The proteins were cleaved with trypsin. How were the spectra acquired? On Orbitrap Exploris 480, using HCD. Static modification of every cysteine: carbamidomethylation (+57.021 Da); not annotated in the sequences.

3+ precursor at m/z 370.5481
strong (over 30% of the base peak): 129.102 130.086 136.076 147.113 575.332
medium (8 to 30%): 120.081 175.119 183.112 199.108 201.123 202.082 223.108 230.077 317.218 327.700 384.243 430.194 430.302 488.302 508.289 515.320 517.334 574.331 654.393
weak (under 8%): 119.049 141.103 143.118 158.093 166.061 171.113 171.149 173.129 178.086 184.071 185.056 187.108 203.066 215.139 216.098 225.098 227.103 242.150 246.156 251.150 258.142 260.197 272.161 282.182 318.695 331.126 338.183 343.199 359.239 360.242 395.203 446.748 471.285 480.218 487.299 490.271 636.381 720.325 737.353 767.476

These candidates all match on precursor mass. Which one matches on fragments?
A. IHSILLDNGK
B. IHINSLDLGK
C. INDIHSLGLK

C fits best.

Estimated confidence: almost certain, 99%
Fragment annotation: y1 +K 147.113 | y2 +L 260.197 | y3 +G 317.218 | y4 +L 430.302 | y5 +S 517.334 | y6 +H 654.393 | y6^2+ 327.700 | y7 +I 767.476 | y7^2+ 384.243 | y1-H2O 129.102 | y1-NH3 130.086 | y6-H2O 636.381 | y6-H2O^2+ 318.695 | int. IHS 338.183 | int. HSLG 395.203 | int. NDIH 480.218